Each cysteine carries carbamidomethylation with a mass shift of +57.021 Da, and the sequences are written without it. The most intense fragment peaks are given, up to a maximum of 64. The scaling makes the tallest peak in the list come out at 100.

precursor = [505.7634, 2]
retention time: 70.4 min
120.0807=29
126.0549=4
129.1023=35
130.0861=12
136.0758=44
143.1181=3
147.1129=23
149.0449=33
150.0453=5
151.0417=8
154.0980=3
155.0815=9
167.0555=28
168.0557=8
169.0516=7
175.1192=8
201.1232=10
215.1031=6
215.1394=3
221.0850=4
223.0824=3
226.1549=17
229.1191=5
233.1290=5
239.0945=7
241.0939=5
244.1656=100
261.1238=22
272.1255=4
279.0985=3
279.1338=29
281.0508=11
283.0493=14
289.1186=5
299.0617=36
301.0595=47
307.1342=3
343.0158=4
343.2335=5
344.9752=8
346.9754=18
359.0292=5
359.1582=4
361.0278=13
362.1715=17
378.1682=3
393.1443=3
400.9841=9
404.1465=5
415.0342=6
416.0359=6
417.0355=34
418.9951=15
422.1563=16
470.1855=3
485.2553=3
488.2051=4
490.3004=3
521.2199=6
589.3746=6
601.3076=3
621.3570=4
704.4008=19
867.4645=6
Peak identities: y1 = 147.1129, y2 = 244.1656, y3 = 343.2335, y4 = 490.3004, y5 = 589.3746, y6 = 704.4008, y7 = 867.4645, b2 = 307.1342, b3 = 422.1563, b4 = 521.2199, y1-18 = 129.1023, y1-17 = 130.0861, y2-18 = 226.1549, b2-18 = 289.1186, b3-18 = 404.1465, a2 = 279.1338, internal-DVF = 362.1715, internal-YDV = 378.1682, imm(F) = 120.0807, imm(Y) = 136.0758
Candidates, best first:
- [+42.0106]-TYDVFVPK	probable
Modifications: acetylation on the N-terminus; Calculated mass: 1009.5120 Da; Explained intensity: 46%; Taxon: Dicentrarchus labrax; Order taken from the database: none

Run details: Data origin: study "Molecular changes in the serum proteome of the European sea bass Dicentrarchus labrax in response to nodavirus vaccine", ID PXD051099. Taxon: Dicentrarchus labrax. The sample: material: blood serum. The proteins underwent trypsin digestion. The peptides were measured on Orbitrap Exploris 480.